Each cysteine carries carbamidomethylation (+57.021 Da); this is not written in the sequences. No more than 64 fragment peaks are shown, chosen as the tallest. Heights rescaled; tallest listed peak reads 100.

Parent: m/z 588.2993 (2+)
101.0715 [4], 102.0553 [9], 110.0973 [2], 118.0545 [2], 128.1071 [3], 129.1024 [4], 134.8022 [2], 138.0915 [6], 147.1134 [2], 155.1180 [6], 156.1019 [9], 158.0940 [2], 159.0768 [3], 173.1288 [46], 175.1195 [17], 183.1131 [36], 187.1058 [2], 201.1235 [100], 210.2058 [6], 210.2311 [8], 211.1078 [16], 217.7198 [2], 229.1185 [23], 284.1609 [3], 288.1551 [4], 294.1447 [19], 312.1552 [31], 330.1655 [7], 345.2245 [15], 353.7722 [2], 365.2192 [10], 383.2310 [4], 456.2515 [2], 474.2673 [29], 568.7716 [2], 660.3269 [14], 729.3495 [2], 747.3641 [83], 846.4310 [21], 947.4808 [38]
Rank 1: EVTVSADEGIR 99%
Precursor error: +0.9 ppm | Intensity explained: 70% | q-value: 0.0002 | Protein: Acetyl-CoA C-acyltransferase (H16_A1528, Q0KBG1) | Measured neutral mass: 1174.584 Da | Residues the ladder does not order: E1-V2, A6-D7, G9-I10
Marked peaks: 175.12 (y1) | 345.22 (y3) | 474.27 (y4) | 660.33 (y6) | 747.36 (y7) | 846.43 (y8) | 947.48 (y9) | 229.12 (b2) | 330.17 (b3) | 158.09 (y1-NH3) | 729.35 (y7-H2O) | 211.11 (b2-H2O) | 312.16 (b3-H2O) | 102.06 (a1) | 201.12 (a2) | 159.08 (internal SA) | 187.11 (internal VS) | 288.16 (internal TVS)

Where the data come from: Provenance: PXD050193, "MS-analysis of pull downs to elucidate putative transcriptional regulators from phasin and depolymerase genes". Organism(s): Cupriavidus necator H16. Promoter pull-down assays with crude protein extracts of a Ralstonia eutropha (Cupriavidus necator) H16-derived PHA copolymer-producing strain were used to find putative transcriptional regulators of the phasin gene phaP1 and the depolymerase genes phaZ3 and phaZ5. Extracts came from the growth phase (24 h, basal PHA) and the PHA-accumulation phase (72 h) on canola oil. Sample conditions: strain: Re2058/pCB113 (derived from H16); material: promoter pull-down eluate from crude protein extract; medium: mineral salts medium with canola oil and urea; treatment: promoter DNA pull-down. Enzyme used for proteolysis: trypsin. Data were collected on Q Exactive HF. Charge deconvolution was applied to those fragments whose charge was readable.